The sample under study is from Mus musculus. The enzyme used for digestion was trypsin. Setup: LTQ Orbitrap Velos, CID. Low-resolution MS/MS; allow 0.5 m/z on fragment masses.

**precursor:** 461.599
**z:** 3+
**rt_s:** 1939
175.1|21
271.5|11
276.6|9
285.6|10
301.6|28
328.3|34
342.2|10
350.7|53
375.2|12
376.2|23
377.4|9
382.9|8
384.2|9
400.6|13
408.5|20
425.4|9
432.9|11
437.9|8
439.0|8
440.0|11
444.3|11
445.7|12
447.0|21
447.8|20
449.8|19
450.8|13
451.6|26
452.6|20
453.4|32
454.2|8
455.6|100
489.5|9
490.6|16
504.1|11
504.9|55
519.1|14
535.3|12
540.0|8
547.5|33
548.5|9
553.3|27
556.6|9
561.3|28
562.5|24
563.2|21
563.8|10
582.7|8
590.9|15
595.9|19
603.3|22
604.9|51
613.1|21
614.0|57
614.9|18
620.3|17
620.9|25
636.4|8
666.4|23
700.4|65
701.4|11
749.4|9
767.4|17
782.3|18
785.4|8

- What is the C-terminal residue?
  R = arginine.

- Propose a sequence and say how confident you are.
  - (+229.16)-RPSLPC(+125.05)ISR (very strong)

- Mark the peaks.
  y1 = 175.1, y5(2+) = 350.7, y3 = 375.2, precursor-18(3+) = 455.6, b6(2+) = 504.9, b7(2+) = 561.3, y4 = 603.3, b8(2+) = 604.9, y5 = 700.4, y5+i = 701.4